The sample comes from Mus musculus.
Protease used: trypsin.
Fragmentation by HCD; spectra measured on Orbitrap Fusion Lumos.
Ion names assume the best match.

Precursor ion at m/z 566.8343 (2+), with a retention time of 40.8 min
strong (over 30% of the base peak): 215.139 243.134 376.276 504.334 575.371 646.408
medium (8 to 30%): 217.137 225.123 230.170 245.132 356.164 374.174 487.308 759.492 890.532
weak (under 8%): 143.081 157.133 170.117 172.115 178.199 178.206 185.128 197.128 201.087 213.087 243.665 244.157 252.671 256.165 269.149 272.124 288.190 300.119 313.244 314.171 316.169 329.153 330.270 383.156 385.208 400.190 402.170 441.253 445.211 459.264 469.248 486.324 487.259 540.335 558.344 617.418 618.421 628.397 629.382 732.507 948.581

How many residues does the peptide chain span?
Length: 8 residues.

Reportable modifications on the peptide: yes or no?
Yes, a TMT 6/10/11-plex tag on K8.

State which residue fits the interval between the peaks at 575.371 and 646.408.
A residue mass of 71.037, that of alanine (A), matches the observed gap of 71.037.

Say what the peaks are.
- 143.081: internal-AA
- 157.133: internal-IA-CO
- 185.128: internal-IA
- 215.139: a2
- 217.137: internal-IM-CO
- 225.123: b2-H2O
- 230.170: intact tag
- 243.134: b2
- 245.132: internal-IM
- 256.165: internal-IAA
- 316.169: internal-MIA
- 356.164: b3-H2O
- 374.174: b3
- 376.276: y1
- 459.264: a4
- 469.248: b4-H2O
- 486.324: y2-H2O
- 487.259: b4
- 487.308: y2-NH3
- 504.334: y2
- 558.344: y3-NH3
- 575.371: y3
- 628.397: y4-H2O
- 629.382: y4-NH3
- 646.408: y4
- 759.492: y5
- 890.532: y6

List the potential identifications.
{"EIMIAAQK[TMT6plex]": "near certain, 99%"}

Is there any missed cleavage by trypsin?
Zero missed sites.